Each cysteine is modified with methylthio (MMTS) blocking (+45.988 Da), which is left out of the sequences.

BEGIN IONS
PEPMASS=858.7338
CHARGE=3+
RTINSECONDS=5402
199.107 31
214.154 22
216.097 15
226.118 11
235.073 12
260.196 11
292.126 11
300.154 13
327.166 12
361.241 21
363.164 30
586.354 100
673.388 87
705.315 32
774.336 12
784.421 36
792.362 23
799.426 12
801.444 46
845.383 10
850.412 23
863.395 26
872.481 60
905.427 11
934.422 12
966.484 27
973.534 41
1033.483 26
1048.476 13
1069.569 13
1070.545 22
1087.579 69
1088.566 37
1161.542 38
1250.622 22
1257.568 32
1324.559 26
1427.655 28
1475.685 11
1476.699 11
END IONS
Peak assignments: 260.196 -> y2 +LK, 361.241 -> y3 +T, 586.354 -> y5 +PQ, 673.388 -> y6 +S, 801.444 -> y7 +Q, 872.481 -> y8 +A, 973.534 -> y9 +T, 1087.579 -> y10 +N, 1250.622 -> y11 +Y, 199.107 -> b2 +TP, 300.154 -> b3 +T, 792.362 -> b7, 863.395 -> b8 +A, 934.422 -> b9 +A, 1048.476 -> b10 +N, 1324.559 -> b12 +M(ox)E, 784.421 -> y7-NH3, 1069.569 -> y10-H2O, 1070.545 -> y10-NH3, 774.336 -> b7-H2O, 845.383 -> b8-H2O, 216.097 -> internal NT, 226.118 -> internal PQ, 327.166 -> internal PQT
Rank 1: TPTPTYMAANM(ox)EYNTAQSPQTLK
Chance of being right: 0.99
Mods: oxidation on M11
Chemical formula: C110H172N28O39S2
Calculated monoisotopic mass: 2573.1778 Da
Mass error: +0.7 ppm
Matched intensity: 67%
Backbone bonds with an ion: 15 of 22
From protein: Guanine nucleotide-binding protein subunit beta (STE4, P18851)
Protein positions: 318-340
Organism: Saccharomyces cerevisiae
Probably mixed in: QISNLQQSISDAEQR (2+), giving 705.315 -> y6, 905.427 -> y8, 1033.483 -> y9, 1161.542 -> y10

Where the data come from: The sample was prepared from Saccharomyces cerevisiae. Recorded for this sample: material: whole cell lysate, affinity pulldown eluate; medium: YPD; time: mid-exponential phase. The proteins had been digested by trypsin. Acquisition instrument: Q Exactive.